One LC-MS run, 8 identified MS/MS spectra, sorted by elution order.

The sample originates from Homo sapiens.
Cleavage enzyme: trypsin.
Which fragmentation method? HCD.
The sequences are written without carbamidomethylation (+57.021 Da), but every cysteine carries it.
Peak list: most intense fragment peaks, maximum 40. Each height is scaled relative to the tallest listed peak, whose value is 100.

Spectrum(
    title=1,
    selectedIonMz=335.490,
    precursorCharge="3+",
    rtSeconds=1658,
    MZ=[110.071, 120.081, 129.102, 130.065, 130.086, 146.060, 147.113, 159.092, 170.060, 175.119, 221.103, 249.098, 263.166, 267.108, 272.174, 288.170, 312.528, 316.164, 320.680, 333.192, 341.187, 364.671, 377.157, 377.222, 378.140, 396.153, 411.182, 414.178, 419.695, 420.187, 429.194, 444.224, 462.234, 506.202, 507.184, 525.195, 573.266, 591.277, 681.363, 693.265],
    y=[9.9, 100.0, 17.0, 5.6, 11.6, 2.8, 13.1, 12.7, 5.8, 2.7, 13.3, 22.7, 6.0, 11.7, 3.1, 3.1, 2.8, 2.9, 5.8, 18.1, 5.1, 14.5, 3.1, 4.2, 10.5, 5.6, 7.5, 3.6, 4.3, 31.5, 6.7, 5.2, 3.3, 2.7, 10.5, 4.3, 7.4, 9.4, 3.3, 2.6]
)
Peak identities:
ion	m/z
y1	147.113
y2	333.192
y3	462.234
y4	591.277
y5^2	364.671
y6^2	429.194
b3	414.178
y1-H2O	129.102
y1-NH3	130.086
y2-NH3	316.164
y3-H2O	444.224
y4-H2O	573.266
y6-H2O^2	420.187
int(EH-H2O)	249.098
int(EH)	267.108
int(EHQ[Deamidated]-H2O)	378.140
int(EHQ[Deamidated])	396.153
int(EHQ[Deamidated]E)	525.195
Imm-H	110.071
Imm-F	120.081
Imm-W	159.092
Sequence: FEHQ[Deamidated]EWK
Estimated probability: 90%
Modifications: deamidation on Q4
Share of listed intensity explained: 77%
Protein: Signal recognition particle subunit SRP68 (SRP68, Q9UHB9)

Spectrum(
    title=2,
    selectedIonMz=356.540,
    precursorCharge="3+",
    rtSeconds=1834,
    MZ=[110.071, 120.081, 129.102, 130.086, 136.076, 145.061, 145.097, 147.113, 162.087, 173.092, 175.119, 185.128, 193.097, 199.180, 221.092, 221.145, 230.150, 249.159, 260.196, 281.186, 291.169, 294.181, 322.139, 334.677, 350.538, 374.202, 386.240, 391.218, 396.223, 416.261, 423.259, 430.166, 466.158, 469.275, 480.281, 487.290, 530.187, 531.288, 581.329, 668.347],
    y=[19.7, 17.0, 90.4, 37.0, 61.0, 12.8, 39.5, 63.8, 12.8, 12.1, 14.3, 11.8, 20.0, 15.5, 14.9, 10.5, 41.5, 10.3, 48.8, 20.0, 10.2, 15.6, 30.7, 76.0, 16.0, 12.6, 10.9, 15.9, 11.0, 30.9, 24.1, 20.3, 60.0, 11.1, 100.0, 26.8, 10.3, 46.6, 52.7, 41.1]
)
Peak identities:
ion	m/z
y1	147.113
y2	260.196
y3	423.259
y4	480.281
y5	581.329
y5^2	291.169
b2	230.150
b4	374.202
b5	487.290
y1-H2O	129.102
y1-NH3	130.086
b5-H2O	469.275
prec-H2O^3	350.538
int(SG)	145.061
int(GY-CO)	193.097
int(GY)	221.092
int(TGY)	322.139
int(KSGL)	386.240
Imm-Y	136.076
Sequence: TKSGLTGYIK
Estimated probability: 99%
Modifications: none
Share of listed intensity explained: 57%
Protein: Signal recognition particle subunit SRP68 (SRP68, Q9UHB9)

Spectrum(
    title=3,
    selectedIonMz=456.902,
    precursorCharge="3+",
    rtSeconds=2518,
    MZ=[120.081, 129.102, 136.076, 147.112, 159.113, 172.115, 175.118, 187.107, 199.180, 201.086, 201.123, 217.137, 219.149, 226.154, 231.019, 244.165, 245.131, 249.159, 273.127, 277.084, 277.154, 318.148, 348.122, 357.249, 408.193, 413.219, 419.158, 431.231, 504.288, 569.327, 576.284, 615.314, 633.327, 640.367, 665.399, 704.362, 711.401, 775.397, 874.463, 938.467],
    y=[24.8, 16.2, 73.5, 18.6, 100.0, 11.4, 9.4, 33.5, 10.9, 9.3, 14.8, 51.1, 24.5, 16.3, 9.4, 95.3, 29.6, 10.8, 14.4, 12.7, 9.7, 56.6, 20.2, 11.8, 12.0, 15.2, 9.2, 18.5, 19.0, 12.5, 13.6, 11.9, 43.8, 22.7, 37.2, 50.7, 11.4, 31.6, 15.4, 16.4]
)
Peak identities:
ion	m/z
y1	147.112
y2	244.165
y3	357.249
y4	504.288
y5	633.327
y6	704.362
y7	775.397
y8	938.467
b2	187.107
b3	318.148
b4	431.231
y1-H2O	129.102
y2-H2O	226.154
y5-CH4SO	569.327
y5-H2O	615.314
y6-CH4SO	640.367
y7-CH4SO	711.401
y8-CH4SO	874.463
b4-H2O	413.219
b5-H2O	576.284
a2	159.113
int(AE)	201.086
int(ML-CO)	217.137
int(ML)	245.131
int(LY-CO)	249.159
int(EM[Oxidation])	277.084
int(LY)	277.154
int(AEM[Oxidation])	348.122
int(MLY)	408.193
int(AAEM[Oxidation])	419.158
Imm-Y	136.076
Sequence: SVMLYAAEM[Oxidation]IPK
Estimated probability: 99%
Modifications: oxidation on M9
Share of listed intensity explained: 85%
Protein: Signal recognition particle 19 kDa protein (SRP19, P09132)

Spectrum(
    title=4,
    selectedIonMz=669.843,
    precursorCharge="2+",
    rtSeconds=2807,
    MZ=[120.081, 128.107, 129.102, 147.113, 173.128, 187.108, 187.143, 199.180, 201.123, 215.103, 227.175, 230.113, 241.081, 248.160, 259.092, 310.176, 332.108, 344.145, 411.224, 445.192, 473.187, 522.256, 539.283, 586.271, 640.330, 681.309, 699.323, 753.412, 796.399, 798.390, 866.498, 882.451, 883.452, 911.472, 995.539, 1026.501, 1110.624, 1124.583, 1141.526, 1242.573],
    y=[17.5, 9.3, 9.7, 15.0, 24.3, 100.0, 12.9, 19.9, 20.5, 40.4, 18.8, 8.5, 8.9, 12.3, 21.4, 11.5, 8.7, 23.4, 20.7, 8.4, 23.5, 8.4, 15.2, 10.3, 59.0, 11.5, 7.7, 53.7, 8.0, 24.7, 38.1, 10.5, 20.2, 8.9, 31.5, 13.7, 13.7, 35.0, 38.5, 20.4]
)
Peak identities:
ion	m/z
y1	147.113
y2	248.160
y3	411.224
y4	539.283
y5	640.330
y6	753.412
y7	866.498
y8	995.539
y9	1124.583
b2	215.103
b3	344.145
b4	473.187
b5	586.271
y1-H2O	129.102
y4-NH3	522.256
a2	187.108
a4	445.192
int(LL-CO)	199.180
int(LL)	227.175
int(TQ)	230.113
int(Q[Deamidated]E-H2O)	241.081
int(Q[Deamidated]E)	259.092
Sequence: DVQ[Deamidated]ELLTQYTK
Estimated probability: 99%
Modifications: deamidation on Q3
Share of listed intensity explained: 67%
Protein: Signal recognition particle subunit SRP54 (SRP54, P61011)

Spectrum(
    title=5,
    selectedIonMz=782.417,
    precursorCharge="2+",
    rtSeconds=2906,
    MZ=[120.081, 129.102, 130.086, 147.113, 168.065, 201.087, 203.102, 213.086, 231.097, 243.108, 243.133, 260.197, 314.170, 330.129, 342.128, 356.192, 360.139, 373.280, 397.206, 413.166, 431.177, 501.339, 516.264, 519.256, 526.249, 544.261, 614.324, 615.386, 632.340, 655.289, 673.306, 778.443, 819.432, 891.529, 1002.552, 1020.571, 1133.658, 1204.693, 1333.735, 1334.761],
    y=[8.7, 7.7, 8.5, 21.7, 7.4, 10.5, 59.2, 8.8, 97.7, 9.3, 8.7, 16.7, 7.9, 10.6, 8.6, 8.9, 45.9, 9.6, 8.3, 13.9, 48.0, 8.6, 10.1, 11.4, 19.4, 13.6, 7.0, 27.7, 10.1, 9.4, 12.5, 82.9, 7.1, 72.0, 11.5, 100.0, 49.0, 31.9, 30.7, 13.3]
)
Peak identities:
ion	m/z
y1	147.113
y2	260.197
y3	373.280
y4	501.339
y5	615.386
y6	778.443
y7	891.529
y8	1020.571
y9	1133.658
y10	1204.693
y11	1333.735
b2	231.097
b3	360.139
b4	431.177
b5	544.261
b6	673.306
y1-H2O	129.102
y1-NH3	130.086
b2-H2O	213.086
b3-H2O	342.128
b4-H2O	413.166
b5-H2O	526.249
b6-H2O	655.289
a2	203.102
a5	516.264
int(EA)	201.087
int(NQ)	243.108
int(LQ[Deamidated])	243.133
int(EAL)	314.170
int(EEA)	330.129
int(NQI)	356.192
int(LYNQ)	519.256
Sequence: TEEALQ[Deamidated]LYNQIIK
Estimated probability: 99%
Modifications: deamidation on Q6
Share of listed intensity explained: 92%
Protein: Signal recognition particle subunit SRP72 (SRP72, O76094)

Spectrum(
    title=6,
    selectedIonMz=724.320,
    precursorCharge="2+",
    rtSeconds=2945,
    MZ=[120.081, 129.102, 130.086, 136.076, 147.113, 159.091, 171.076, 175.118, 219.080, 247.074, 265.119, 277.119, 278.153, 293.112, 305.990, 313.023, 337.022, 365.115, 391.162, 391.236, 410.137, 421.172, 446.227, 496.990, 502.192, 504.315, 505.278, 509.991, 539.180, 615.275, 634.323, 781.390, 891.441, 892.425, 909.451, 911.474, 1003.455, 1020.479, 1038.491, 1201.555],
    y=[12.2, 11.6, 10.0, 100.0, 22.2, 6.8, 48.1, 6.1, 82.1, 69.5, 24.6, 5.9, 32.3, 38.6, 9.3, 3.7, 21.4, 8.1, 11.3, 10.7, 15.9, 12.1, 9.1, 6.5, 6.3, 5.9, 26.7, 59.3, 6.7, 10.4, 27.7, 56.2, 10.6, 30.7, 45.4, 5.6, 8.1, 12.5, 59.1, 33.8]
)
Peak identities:
ion	m/z
y1	147.113
y2	278.153
y3	391.236
y4	505.278
y5	634.323
y6	781.390
y7	909.451
y8	1038.491
y9	1201.555
b2	247.074
b3	410.137
b4	539.180
y1-H2O	129.102
y1-NH3	130.086
y7-NH3	892.425
y8-H2O	1020.479
a2	219.080
int(YE-CO)	265.119
int(FQ[Deamidated])	277.119
int(YE)	293.112
int(FQ[Deamidated]N)	391.162
int(YEQ)	421.172
Imm-F	120.081
Imm-Y	136.076
Sequence: DMYEQFQ[Deamidated]NIMK
Estimated probability: 85%
Modifications: deamidation on Q7
Share of listed intensity explained: 77%
Protein: Signal recognition particle subunit SRP54 (SRP54, P61011)

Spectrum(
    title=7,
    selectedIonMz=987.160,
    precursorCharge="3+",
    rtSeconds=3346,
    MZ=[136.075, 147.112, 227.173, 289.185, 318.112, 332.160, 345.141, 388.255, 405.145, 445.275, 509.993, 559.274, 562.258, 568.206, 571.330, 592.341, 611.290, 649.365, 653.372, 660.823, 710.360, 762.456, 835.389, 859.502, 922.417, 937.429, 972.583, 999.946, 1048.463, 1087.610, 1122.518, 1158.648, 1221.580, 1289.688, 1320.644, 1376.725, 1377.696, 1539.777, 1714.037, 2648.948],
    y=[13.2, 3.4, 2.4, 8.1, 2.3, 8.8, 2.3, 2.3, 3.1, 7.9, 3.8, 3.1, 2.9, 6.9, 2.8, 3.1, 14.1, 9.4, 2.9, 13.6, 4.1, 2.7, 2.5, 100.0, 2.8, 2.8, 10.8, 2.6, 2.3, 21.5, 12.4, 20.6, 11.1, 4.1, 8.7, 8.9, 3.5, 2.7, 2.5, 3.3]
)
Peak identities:
ion	m/z
y1	147.112
y3	289.185
y4	388.255
y5	445.275
y6	592.341
y7	649.365
y8	762.456
y9	859.502
y10	972.583
y11	1087.610
y12	1158.648
y13	1289.688
y14	1376.725
y15	1539.777
b5	559.274
b8	937.429
b10	1122.518
b11	1221.580
b12	1320.644
b9-NH3	1048.463
int(MAD)	318.112
int(TEN)	345.141
int(SMAD)	405.145
Imm-Y	136.075
Sequence: ITENTSQYQGVVVYSMADIPLGFGVAAK with an M+1 precursor
Estimated probability: 90%
Modifications: none
Share of listed intensity explained: 77%
Protein: 60S ribosome subunit biogenesis protein NIP7 homolog (NIP7, Q9Y221)

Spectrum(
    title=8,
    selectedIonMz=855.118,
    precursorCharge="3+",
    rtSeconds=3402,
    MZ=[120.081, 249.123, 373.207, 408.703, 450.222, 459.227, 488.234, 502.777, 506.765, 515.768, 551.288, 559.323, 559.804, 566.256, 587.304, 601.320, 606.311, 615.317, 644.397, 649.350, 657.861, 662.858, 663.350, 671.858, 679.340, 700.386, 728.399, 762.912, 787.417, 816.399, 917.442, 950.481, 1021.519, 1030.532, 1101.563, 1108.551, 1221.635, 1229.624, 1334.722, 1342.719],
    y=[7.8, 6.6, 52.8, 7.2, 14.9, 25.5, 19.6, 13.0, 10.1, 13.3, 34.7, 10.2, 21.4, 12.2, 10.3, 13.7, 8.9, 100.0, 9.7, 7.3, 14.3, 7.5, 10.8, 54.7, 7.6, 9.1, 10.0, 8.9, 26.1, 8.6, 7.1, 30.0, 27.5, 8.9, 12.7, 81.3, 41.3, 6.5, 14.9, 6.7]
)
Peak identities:
ion	m/z
y3	373.207
y4	488.234
y5	587.304
y6	700.386
y7	787.417
y8	950.481
y9	1021.519
y10	1108.551
y11	1221.635
y12	1334.722
b5	566.256
b6	679.340
b7	816.399
b7^2	408.703
b8	917.442
b8^2	459.227
b9	1030.532
b9^2	515.768
b10	1101.563
b10^2	551.288
b11	1229.624
b11^2	615.317
b12	1342.719
b12^2	671.858
b13^2	728.399
b8-H2O^2	450.222
b9-H2O^2	506.765
b11-H2O^2	606.311
b12-H2O^2	662.858
b12-NH3^2	663.350
b14-H2O^2	762.912
Sequence: [Gln->pyro-Glu]-QNPKDIHTLAQLISAYSLVDPEK
Estimated probability: 99%
Modifications: cyclisation to pyroglutamate on the N-terminus
Share of listed intensity explained: 87%
Protein: Signal recognition particle subunit SRP72 (SRP72, O76094)